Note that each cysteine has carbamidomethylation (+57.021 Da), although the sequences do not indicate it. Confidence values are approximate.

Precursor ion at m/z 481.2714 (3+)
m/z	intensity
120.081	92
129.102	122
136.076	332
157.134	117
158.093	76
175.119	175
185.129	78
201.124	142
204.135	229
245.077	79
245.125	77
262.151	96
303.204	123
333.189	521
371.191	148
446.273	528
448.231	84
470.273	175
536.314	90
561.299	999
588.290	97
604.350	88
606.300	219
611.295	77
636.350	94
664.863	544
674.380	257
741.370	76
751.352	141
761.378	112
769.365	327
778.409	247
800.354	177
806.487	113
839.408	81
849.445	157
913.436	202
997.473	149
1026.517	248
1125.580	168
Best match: IGAEVRDGDILVGK - 99%
Theoretical neutral mass: 1440.7936 Da | Precursor mass error: -0.9 ppm | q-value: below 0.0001 | From protein: DNA-directed RNA polymerase subunit beta (rpoB, P9WGY9) | Location: 792-805 | Precursor neutral mass: 1440.792 Da
Fragment assignments: y2 (204.14); y3 (303.20); y10++ (536.31); y12++ (636.35); y13++ (664.86); b4 (371.19); b9 (913.44); b10 (1026.52); y1-H2O (129.10); b11-H2O++ (561.30)
Further peaks fit a co-eluting peptide: GTPHGGVYLDIASR, 3+, precursor 481.58. Ions: y1 (175.12); y2 (262.15); y3 (333.19); y4 (446.27); b7 (606.30); y6 (674.38); b8 (769.37); b10 (997.47)

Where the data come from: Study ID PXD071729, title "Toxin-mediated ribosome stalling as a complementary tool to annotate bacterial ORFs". The sample derives from Mycobacterium tuberculosis H37Rv. Protein cleavage by trypsin. Acquired on Orbitrap Eclipse.